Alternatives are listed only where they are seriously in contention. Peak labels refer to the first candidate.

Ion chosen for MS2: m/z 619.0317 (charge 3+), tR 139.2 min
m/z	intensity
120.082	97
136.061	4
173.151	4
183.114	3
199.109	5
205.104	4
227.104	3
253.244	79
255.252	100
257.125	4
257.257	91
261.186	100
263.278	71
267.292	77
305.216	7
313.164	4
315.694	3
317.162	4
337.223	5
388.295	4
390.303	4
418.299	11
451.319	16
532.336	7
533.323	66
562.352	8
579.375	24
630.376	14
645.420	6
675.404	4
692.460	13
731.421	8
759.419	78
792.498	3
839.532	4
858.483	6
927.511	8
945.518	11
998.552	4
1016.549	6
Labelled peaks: {"451.319": "y1 +K[TMTpro]", "579.375": "y2 +Q", "692.460": "y3 +L", "839.532": "y4 +F", "418.299": "b1 +[TMTpro]-I", "533.323": "b2 +D", "630.376": "b3 +P", "759.419": "b4 +E", "858.483": "b5 +V", "945.518": "b6 +S", "1016.549": "b7 +A", "562.352": "y2-NH3", "927.511": "b6-H2O", "998.552": "b7-H2O", "390.303": "a1", "731.421": "a4", "120.082": "imm F", "305.216": "whole tag"}
Proposed peptide: [TMTpro]-IDPEVSAFLQK[TMTpro]
Match probability: 99%
PTMs: a TMTpro tag on the N-terminus and a TMTpro tag on K11
Chemical formula: C73[13C]14H141N15[15N]4O24
Calculated monoisotopic mass: 1854.0748 Da
Mass error: -0.8 ppm
Share of listed intensity explained: 40%
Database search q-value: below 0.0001
Order taken from the database: none

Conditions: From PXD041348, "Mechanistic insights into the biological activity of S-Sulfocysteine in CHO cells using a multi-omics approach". The sample was sourced from Cricetulus griseus. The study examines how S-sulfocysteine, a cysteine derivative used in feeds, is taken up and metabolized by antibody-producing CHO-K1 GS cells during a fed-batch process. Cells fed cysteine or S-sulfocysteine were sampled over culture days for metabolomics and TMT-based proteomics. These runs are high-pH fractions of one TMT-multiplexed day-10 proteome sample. Sample details: run type: fraction series; strain: CHO-K1 GS; material: cells; extract: tryptic peptides, high pH reversed-phase fraction; fraction: fraction 3. Proteolysis: trypsin. The mass spectrometer was timsTOF Pro.